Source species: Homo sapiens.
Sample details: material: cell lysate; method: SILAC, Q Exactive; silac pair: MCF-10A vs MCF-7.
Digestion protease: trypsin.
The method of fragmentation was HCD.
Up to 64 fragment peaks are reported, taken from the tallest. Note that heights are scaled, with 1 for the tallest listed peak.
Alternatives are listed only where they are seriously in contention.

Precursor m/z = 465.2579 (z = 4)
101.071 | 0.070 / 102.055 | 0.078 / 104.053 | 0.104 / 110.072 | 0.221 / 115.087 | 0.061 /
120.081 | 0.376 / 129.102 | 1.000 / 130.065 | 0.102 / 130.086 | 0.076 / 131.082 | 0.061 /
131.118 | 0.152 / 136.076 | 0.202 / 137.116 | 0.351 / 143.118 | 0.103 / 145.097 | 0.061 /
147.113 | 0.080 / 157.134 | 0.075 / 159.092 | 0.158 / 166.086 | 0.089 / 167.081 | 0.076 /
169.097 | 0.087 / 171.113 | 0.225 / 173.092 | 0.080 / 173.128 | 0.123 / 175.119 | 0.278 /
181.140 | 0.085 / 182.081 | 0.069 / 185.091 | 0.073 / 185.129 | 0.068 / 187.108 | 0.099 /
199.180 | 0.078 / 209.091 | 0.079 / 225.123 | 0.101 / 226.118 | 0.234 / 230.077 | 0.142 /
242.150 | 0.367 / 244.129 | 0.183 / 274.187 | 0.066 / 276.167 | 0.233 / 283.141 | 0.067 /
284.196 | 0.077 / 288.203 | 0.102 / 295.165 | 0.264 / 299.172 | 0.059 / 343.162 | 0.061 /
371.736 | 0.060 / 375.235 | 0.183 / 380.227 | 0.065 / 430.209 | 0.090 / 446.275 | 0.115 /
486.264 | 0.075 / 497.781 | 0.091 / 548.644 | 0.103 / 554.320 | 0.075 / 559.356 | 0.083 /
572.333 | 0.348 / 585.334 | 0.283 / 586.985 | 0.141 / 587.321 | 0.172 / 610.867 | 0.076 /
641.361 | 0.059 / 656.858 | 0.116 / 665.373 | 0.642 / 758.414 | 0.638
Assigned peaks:
- y(1), 175.119
- y(2), 274.187
- y(3), 375.235
- y(4), 446.275
- y(5), 559.356
- y(10)^2, 572.333
- y(11)^2, 665.373
- y(12)^2, 758.414
- y(13)^3, 548.644
- y(14)^3, 586.985
- y(11)-NH3^2, 656.858
- a(2), 187.108
- DKW internal, 430.209
- imm E, 102.055
- imm W, 159.092
- y(14)^3 M+1, 587.321
Ranking:
1. VDKWWGNRKELATVR, 99%
Cleavages seen: 10 of 14
Protein's organism: Homo sapiens
Measured neutral mass: 1857.002 Da